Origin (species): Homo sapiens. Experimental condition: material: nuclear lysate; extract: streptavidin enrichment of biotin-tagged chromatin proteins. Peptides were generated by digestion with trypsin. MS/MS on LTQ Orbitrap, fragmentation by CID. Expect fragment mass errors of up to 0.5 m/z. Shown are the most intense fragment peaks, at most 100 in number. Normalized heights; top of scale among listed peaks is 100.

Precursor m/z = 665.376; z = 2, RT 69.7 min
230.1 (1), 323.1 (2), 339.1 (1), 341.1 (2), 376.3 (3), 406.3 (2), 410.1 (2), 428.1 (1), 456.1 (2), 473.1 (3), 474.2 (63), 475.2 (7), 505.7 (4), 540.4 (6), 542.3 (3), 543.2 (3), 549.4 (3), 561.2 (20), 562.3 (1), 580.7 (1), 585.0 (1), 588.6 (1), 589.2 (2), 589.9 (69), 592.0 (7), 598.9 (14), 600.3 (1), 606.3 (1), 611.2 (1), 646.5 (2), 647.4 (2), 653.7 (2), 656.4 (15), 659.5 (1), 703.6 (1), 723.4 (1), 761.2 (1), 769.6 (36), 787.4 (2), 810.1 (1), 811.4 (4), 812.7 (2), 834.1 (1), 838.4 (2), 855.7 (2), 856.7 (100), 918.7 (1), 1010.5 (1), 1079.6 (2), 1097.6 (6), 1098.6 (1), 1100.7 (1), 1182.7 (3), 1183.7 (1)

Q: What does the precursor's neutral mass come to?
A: 1328.737 Da, which is the difference m/z − 1.00728 multiplied by 2.

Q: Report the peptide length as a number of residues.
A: A total of 11 residues.

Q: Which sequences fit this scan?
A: [TMT6plex]-IAELLSPGSVD
Est. probability: 99%

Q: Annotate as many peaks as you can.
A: y5 = 474.2, y5+i = 475.2, y6 = 561.2, y6+i = 562.3, b4 = 656.4, b5 = 769.6, b6 = 856.7, b9 = 1097.6, b9+i = 1098.6

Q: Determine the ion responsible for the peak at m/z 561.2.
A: You are looking at y6 at m/z 561.2, which corresponds to the last 6 residues (SPGSVD), charge 1+.

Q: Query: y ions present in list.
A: y5 and y6.

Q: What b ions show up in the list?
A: b4, b5, b6 and b9.

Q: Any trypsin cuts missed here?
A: No missed sites.